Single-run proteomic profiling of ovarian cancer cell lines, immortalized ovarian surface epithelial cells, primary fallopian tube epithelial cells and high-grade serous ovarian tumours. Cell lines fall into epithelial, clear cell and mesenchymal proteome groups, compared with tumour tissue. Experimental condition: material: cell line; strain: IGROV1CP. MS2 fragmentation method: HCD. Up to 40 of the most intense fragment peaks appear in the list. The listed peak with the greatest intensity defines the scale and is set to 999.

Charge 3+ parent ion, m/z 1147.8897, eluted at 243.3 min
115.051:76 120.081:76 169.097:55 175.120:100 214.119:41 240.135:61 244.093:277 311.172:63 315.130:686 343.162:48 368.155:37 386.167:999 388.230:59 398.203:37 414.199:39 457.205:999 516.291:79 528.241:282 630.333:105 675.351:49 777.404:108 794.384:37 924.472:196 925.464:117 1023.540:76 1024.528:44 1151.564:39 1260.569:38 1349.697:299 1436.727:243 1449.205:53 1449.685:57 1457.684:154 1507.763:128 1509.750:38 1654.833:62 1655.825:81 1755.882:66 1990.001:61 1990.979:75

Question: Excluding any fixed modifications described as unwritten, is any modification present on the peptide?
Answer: Yes: carbamylation on the N-terminus.

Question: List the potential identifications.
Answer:
* [+43.0058]-AEAAAAPAAASGPNQMSFTFASPTQVFFNGANVR	confident, 99%

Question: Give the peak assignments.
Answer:
- 115.051: b1
- 120.081: immonium F
- 169.097: int AP
- 175.120: y1
- 214.119: int NV
- 240.135: int AAP
- 244.093: b2
- 311.172: int AAAP
- 315.130: b3
- 343.162: int EAAA
- 368.155: b4-H2O
- 386.167: b4
- 388.230: y3
- 398.203: int PAAAS
- 414.199: int SPTQ
- 457.205: b5
- 516.291: y5
- 528.241: b6
- 630.333: y6
- 675.351: y12++
- 777.404: y7
- 924.472: y8
- 1023.540: y9
- 1349.697: y12
- 1436.727: y13
- 1449.205: y28-NH3++
- 1457.684: y28++
- 1507.763: y14
- 1654.833: y15
- 1655.825: y15 iso1
- 1755.882: y16
- 1990.001: y18

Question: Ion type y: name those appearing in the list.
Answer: y1, y3, y5, y6, y7, y8, y9, y12, y13, y14, y15, y16, y18 and y28.